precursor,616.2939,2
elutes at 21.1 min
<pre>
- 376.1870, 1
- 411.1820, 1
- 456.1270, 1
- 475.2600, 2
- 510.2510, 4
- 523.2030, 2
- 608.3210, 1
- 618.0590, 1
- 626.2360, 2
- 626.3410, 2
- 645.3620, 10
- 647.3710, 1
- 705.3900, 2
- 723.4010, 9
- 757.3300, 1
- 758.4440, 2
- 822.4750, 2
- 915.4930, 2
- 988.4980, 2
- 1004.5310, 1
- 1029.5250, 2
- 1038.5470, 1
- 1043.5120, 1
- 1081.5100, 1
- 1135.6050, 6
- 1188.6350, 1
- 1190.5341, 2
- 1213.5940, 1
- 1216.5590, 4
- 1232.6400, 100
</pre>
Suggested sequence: EDGDGLGIVSNR
Conf.: 90%
Modifications: none
Chemical formula: C49H82N16O21
Theoretical neutral mass: 1230.5840 Da
Share of listed intensity explained: 11%
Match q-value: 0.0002
Protein's organism: Periconia digitata
Neutral mass: 1230.573 Da
Residues the ladder does not order: E1-G5, G7-I8, S10-R12
Assigned peaks:
<pre>
- 376.1870, 1 (y3)
- 411.1820, 1 (unknown)
- 456.1270, 1 (b5-H2O)
- 475.2600, 2 (y4)
- 510.2510, 4 (unknown)
- 523.2030, 2 (unknown)
- 608.3210, 1 (unknown)
- 618.0590, 1 (unknown)
- 626.2360, 2 (b7-H2O)
- 626.3410, 2 (unknown)
- 645.3620, 10 (y6)
- 647.3710, 1 (unknown)
- 705.3900, 2 (unknown)
- 723.4010, 9 (unknown)
- 757.3300, 1 (b8)
- 758.4440, 2 (y7)
- 822.4750, 2 (unknown)
- 915.4930, 2 (unknown)
- 988.4980, 2 (unknown)
- 1004.5310, 1 (unknown)
- 1029.5250, 2 (unknown)
- 1038.5470, 1 (unknown)
- 1043.5120, 1 (unknown)
- 1081.5100, 1 (unknown)
- 1135.6050, 6 (unknown)
- 1188.6350, 1 (unknown)
- 1190.5341, 2 (unknown)
- 1213.5940, 1 (unknown)
- 1216.5590, 4 (unknown)
- 1232.6400, 100 (unknown)
</pre>
Likely also present: PPTDVPPPLDGK (2+), giving 411.1820 = b4; 510.2510 = b5; 626.3410 = y6; 723.4010 = y7

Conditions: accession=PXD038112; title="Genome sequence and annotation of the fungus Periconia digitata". Taxonomy: Periconia digitata. The sample: strain: Y3 (CNCM I-4278); material: mycelium. Digestion protease: trypsin. Analysis was carried out on timsTOF Pro.